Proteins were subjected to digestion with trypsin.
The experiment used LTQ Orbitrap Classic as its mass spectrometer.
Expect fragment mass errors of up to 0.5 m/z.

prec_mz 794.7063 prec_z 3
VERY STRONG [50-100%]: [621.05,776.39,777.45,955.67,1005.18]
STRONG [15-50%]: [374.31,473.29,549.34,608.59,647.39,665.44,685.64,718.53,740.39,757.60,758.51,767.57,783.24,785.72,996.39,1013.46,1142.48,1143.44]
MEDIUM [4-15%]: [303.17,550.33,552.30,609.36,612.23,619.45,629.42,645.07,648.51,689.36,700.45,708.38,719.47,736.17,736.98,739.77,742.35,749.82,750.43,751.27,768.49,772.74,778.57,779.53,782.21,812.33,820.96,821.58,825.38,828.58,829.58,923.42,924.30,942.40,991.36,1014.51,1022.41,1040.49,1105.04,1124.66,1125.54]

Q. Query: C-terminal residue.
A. Arginine, i.e. R.

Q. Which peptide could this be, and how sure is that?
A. AGNDNGNVGDVEPEWAGNLVAQR [0.99]

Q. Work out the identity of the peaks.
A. 1005.18 -> b_20²⁺ | 955.67 -> b_19²⁺ | 621.05 -> y_11²⁺ | 1142.48 -> b_12 | 374.31 -> y_3 | 757.60 -> y_7 | 685.64 -> y_12²⁺ | 740.39 -> y_7-NH3 | 473.29 -> y_4 | 758.51 -> y_7 isotope | 1143.44 -> b_12 isotope | 1013.46 -> b_11 | 1040.49 -> b_21²⁺ | 828.58 -> y_8 | 742.35 -> b_8 | 820.96 -> y_15²⁺ | 700.45 -> y_6 | 303.17 -> y_2

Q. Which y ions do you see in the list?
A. y2, y3, y4, y6, y7, y8, y11, y12 and y15.

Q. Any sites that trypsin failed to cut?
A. None were missed.

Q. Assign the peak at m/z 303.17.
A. m/z 303.17 is labelled y_2, which refers to the last 2 residues (QR), charge 1+.

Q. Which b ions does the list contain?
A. b8, b11, b12, b19, b20 and b21.